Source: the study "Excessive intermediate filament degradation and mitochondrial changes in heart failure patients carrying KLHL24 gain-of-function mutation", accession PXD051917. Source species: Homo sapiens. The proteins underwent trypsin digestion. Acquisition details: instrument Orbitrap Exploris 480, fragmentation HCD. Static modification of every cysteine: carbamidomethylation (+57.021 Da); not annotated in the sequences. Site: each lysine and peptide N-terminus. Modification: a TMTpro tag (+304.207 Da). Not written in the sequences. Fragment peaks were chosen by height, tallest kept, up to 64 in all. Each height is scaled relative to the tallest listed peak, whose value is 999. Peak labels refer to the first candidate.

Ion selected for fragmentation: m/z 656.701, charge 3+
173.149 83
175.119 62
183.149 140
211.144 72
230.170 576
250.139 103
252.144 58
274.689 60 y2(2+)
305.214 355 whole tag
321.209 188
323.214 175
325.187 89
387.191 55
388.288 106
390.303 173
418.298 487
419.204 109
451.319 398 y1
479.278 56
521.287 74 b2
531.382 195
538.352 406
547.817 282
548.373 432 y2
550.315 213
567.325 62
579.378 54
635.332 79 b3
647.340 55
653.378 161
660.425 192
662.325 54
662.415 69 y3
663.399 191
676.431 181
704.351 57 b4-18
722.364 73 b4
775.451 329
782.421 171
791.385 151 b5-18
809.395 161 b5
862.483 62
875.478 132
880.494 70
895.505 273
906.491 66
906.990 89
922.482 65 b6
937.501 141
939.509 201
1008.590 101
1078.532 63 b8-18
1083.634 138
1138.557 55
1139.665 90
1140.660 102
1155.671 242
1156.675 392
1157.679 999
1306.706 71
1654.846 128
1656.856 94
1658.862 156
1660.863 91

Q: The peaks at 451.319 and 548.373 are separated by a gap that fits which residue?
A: The residue matching the gap of 97.054 is proline (P), residue mass 97.053.

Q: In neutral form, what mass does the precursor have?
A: The calculation (m/z − 1.00728) × 3 returns 1967.081 Da.

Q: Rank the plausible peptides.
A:
1) TDNSSLSSPLNPK, almost certain

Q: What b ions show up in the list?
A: b2, b3, b4, b5 and b6.

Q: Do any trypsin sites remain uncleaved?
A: None.